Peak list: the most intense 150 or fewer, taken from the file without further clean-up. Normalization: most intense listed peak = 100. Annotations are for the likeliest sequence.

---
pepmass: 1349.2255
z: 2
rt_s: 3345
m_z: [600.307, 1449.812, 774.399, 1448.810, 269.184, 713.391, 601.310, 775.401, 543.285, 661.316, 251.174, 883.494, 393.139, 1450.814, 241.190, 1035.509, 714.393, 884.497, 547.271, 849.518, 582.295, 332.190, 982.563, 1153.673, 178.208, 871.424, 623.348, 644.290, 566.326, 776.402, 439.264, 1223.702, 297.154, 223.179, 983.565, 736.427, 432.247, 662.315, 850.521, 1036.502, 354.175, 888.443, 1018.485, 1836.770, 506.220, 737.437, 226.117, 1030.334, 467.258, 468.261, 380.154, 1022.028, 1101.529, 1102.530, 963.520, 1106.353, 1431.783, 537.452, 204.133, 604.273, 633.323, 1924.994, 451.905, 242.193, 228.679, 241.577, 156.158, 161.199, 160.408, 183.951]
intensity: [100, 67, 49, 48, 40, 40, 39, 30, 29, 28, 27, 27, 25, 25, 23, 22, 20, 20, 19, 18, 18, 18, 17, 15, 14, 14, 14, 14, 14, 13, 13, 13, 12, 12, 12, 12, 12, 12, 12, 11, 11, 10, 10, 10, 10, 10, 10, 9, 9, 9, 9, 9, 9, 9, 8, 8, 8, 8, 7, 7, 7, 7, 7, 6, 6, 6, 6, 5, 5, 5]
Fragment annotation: 204.13 (y2) | 226.12 (int(PQ)) | 241.19 (a2) | 242.19 (a2 isotope) | 251.17 (b2-H2O) | 269.18 (b2) | 297.15 (int(PQA)) | 332.19 (y4) | 354.18 (int(PQAG)) | 393.14 (int(YDN)) | 432.25 (b3) | 467.26 (int(PQAGI)) | 506.22 (int(LYDN)) | 543.29 (y6) | 547.27 (b4) | 566.33 (int(PQAGIV)) | 600.31 (y7) | 601.31 (y7 isotope) | 633.32 (a5) | 644.29 (b5-NH3) | 661.32 (b5) | 662.32 (b5 isotope) | 713.39 (y8) | 714.39 (y8 isotope) | 774.40 (b6) | 775.40 (b6 isotope) | 776.40 (b6 2nd isotope) | 883.49 (y10) | 884.50 (y10 isotope) | 888.44 (b7) | 982.56 (y11) | 983.57 (y11 isotope) | 1018.49 (b8-NH3) | 1035.51 (b8) | 1223.70 (y14) | 1431.78 (y16-NH3) | 1448.81 (y16) | 1449.81 (y16 isotope) | 1450.81 (y16 2nd isotope)
Sequence: (ac)-LLYDNLNFTLPQAGIVGIIGPNGAGK, probability 90%
PTMs: acetylation on the N-terminus
Monoisotopic mass: 2696.4538 Da
Cleavages seen: 16 of 25
Taxon: Flavobacterium johnsoniae

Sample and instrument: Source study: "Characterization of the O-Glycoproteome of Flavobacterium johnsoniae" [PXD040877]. Species of origin: Flavobacterium johnsoniae UW101. Conditions of this sample: strain: UW101; material: soluble fraction; extract: SDS-PAGE gel bands, trypsin digest. The proteins had been digested by trypsin. Instrument used: Orbitrap Fusion Lumos.